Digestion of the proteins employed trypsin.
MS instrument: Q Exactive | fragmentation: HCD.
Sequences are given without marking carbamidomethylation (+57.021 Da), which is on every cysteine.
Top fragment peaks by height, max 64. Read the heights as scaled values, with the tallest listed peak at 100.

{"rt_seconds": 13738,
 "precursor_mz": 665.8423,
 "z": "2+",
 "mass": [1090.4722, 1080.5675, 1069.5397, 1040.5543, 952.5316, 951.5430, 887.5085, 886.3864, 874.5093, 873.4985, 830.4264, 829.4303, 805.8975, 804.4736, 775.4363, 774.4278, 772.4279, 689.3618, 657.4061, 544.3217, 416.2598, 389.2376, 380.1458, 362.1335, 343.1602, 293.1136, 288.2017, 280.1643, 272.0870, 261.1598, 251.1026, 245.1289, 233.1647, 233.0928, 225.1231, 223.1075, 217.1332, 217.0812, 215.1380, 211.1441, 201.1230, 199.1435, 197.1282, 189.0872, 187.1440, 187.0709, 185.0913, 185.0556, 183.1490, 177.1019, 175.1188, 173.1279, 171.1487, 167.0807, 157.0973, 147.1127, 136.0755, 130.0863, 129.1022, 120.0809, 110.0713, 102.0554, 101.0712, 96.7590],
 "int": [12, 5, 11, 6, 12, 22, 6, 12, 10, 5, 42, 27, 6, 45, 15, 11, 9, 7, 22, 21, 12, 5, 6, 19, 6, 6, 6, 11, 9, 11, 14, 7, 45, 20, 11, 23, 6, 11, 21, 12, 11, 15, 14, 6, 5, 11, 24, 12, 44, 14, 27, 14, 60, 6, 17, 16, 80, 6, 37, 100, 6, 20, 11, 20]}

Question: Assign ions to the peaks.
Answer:
- imm F, 120.08
- imm Y, 136.08
- y(6), 804.47
- y(1), 175.12
- a(2), 223.11
- y(5), 657.41
- y(7), 951.54
- y(4), 544.32
- b(2)-H2O, 233.09
- imm E, 102.06
- b(3)-H2O, 362.13
- b(2), 251.10
- y(3), 416.26
- imm Q, 101.07
- y(2), 288.20
- b(3), 380.15

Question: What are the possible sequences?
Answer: {"YSEFFLQQIR": "secure, 99%"}